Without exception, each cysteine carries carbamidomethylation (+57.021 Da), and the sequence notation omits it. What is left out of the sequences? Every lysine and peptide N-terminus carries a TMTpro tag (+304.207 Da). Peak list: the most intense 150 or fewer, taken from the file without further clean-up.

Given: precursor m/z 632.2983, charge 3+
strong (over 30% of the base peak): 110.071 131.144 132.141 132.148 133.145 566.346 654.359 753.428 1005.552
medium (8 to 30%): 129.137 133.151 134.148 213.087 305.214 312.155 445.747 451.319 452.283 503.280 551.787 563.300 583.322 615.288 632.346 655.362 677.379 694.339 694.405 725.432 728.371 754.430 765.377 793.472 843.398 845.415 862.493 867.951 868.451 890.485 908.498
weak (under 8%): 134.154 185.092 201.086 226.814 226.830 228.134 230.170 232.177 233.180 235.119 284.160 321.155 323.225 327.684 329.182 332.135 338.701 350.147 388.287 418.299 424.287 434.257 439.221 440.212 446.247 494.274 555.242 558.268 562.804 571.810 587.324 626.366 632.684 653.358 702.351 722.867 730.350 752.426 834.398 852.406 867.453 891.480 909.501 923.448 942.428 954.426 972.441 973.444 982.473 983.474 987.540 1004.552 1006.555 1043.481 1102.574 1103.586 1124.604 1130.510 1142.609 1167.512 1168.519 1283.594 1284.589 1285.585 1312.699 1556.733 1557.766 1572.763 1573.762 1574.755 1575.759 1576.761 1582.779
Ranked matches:
1. EEMASAEDLGGYYR | highly likely
Calculated monoisotopic mass: 1893.8739 Da
Precursor mass error: -0.5 ppm
Matched intensity: 31%
Backbone bonds with an ion: 10 of 13
Species: Bdellovibrio bacteriovorus
Neutral mass: 1893.873 Da
Residues the ladder does not order: G11-R14
Peak assignments: y4 (558.268), y5 (615.288), y6 (728.371), y7 (843.398), y8 (972.441), y9 (1043.481), y10 (1130.510), b1 (434.257), b2 (563.300), b3 (694.339), b4 (765.377), b5 (852.406), b6 (923.448), b8 (1167.512), y2-NH3 (321.155), y8-H2O (954.426), b5-H2O (834.398), tag ion (305.214), reporter (129.137), reporter (131.144), reporter (132.141), reporter (132.148), reporter (133.145), reporter (133.151), reporter (134.148), reporter (134.154), y8 isotope (973.444), b8 isotope (1168.519)
Probable second peptide in the scan: FMAVHPDVQDK, charge 3, m/z 632.35; its peaks: y1 (451.319), y2 (566.346), b2 (583.322), b3 (654.359), y3 (694.405), b4 (753.428), y4 (793.472), b5 (890.485), y5 (908.498), b6 (987.540), y6 (1005.552), b7 (1102.574), y7 (1142.609)

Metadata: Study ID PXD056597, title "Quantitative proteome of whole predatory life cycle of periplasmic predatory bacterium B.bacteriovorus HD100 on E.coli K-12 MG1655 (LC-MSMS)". The sample was taken from Bdellovibrio bacteriovorus HD100. Conditions of this sample: strain: HD100 and K-12 MG1655; material: cell pellet; genotype: wild type; medium: Ca/HEPES buffer. The proteins were cleaved with trypsin. Instrument for these spectra: Orbitrap Fusion Lumos.